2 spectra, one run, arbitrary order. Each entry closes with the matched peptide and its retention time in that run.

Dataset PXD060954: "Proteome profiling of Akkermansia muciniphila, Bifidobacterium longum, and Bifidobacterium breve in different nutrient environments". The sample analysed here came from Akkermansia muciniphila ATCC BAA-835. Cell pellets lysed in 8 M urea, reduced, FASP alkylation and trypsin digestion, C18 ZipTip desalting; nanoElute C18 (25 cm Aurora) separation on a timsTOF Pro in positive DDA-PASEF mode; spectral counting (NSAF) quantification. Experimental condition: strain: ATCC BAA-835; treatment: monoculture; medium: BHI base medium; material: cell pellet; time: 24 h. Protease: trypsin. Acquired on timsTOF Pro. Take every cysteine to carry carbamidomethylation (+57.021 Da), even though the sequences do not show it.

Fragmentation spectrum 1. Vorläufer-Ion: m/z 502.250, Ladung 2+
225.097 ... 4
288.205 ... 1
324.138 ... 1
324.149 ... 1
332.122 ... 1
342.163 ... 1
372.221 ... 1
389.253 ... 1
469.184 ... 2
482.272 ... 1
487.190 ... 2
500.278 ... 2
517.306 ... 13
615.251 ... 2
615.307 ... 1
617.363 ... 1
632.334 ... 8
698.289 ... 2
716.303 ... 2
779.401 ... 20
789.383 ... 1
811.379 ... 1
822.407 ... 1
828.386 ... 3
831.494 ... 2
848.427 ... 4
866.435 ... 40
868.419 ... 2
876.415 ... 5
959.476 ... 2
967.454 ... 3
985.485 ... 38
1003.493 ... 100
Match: HSFDQTLR
Reliability: high
Matched peaks:
b2 225.097
y2 288.205
y3-NH3 372.221
y3 389.253
b4-H2O 469.184
b4 487.190
y4-NH3 500.278
y4 517.306
b5 615.251
y5-NH3 615.307
y5 632.334
b6-H2O 698.289
b6 716.303
y6 779.401
b7-H2O 811.379
y7-H2O 848.427
y7 866.435
precursor 1003.493
tR = 11.2 min

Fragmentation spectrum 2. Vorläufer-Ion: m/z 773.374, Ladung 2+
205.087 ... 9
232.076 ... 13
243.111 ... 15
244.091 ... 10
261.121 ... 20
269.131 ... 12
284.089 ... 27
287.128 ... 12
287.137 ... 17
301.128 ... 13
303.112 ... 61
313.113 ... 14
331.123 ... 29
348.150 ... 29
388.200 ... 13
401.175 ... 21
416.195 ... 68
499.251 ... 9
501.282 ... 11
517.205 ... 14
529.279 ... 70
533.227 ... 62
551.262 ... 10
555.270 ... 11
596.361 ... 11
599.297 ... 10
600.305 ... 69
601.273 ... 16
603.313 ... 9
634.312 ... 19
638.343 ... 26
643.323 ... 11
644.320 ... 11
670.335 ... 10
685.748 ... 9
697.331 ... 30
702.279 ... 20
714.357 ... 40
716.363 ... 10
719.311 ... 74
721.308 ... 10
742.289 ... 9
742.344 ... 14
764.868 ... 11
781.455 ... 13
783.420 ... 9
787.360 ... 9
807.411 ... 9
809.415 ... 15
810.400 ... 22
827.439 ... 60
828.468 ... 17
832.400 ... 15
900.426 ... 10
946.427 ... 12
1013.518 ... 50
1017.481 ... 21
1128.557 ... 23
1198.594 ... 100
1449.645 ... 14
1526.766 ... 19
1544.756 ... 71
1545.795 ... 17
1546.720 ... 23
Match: CAAIIANLWNASQN
Reliability: high
Matched peaks:
b2 232.076
y2-NH3 244.091
y2 261.121
int. WN 301.128
b3 303.112
y3-NH3 331.123
y3 348.150
a4 388.200
y4-H2O 401.175
b4 416.195
a5 501.282
b5 529.279
y5 533.227
b6 600.305
b7-NH3 697.331
y6-NH3 702.279
b7 714.357
y6 719.311
precursor-NH3²⁺ 764.868
b8 827.439
y7 832.400
y8 946.427
b9 1013.518
y9 1017.481
b11 1198.594
tR = 23.0 min